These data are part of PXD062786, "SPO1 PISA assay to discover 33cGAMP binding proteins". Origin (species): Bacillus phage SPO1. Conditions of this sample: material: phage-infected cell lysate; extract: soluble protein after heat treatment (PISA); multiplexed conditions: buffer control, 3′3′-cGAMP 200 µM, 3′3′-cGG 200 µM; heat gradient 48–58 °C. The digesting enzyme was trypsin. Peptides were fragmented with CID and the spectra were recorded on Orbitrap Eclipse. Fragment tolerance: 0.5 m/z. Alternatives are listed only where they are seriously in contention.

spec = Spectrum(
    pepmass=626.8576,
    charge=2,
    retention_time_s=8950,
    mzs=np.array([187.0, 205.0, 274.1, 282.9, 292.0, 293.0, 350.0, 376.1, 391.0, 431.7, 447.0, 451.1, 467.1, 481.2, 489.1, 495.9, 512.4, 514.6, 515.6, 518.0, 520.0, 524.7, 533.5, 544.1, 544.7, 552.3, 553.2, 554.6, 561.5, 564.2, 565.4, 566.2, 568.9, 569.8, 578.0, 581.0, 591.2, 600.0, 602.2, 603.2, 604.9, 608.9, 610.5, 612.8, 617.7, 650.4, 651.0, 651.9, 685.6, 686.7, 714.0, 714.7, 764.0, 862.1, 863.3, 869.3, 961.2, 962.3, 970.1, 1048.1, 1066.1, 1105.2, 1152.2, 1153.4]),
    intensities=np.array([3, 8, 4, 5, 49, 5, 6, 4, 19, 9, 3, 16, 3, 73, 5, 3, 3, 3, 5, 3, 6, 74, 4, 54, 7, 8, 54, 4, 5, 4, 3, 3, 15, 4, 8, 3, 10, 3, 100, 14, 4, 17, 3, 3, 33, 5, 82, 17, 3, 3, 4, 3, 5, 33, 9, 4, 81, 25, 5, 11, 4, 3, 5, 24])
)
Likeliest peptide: [+304.2071]-ALLPYVSGE
Assignment confidence: 0.99
Lower-ranked matches: n/a
PTMs: a TMTpro tag on the N-terminus
Calculated monoisotopic mass: 1251.7035 Da
Explained intensity: 49%
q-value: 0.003
Neutral mass: 1251.701 Da
Peak identities:
205.0 → y2
292.0 → y3
376.1 → b1
391.0 → y4
489.1 → b2
602.2 → b3
603.2 → b3 isotope
617.7 → precursor-H2O++
651.0 → y6
651.9 → y6 isotope
764.0 → y7
862.1 → b5
863.3 → b5 isotope
961.2 → b6
962.3 → b6 isotope
1105.2 → b8